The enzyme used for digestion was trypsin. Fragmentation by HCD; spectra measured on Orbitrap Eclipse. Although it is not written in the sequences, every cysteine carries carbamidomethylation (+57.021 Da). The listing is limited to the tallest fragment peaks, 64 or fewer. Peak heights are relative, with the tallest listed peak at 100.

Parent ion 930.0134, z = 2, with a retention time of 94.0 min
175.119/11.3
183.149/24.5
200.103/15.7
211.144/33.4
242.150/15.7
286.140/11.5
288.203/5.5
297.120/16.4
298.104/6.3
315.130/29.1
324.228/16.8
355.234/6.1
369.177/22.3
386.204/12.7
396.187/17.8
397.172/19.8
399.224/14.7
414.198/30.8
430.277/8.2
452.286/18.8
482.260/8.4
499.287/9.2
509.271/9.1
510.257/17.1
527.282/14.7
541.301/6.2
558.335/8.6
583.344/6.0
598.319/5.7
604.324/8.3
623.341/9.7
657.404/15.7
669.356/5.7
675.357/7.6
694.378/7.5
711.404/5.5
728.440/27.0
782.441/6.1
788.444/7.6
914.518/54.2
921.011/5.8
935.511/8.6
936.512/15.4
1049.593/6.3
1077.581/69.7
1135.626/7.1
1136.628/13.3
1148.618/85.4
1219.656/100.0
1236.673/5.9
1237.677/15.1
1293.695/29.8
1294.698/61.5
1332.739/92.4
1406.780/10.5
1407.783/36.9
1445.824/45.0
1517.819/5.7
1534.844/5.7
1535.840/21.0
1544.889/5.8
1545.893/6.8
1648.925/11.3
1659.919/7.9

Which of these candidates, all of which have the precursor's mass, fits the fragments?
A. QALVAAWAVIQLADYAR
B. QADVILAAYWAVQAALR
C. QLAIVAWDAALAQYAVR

B
Matches among the b and y ions: 3 for A, 20 for B and 4 for C.

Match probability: 99%
Peaks accounted for: 1219.656: y(11), 1332.739: y(12), 1148.618: y(10), 1077.581: y(9), 914.518: y(8), 1445.824: y(13), 414.198: b(4), 315.130: b(3), 728.440: y(7), 397.172: b(4)-NH3, 396.187: b(4)-H2O, 510.257: b(5)-NH3, 297.120: b(3)-H2O, 200.103: b(2), 657.404: y(6), 527.282: b(5), 399.224: ADVI internal, 386.204: a(4), 286.140: ADV internal, 175.119: y(1), 623.341: b(6)-NH3, 499.287: a(5), 509.271: b(5)-H2O, 558.335: y(5), 430.277: y(4), 1659.919: y(15), 694.378: b(7)-NH3, 1545.893: y(14) M+1, 298.104: b(3)-NH3, 782.441: b(8), 921.011: prec-H2O++, 1544.889: y(14), 711.404: b(7), 288.203: y(2)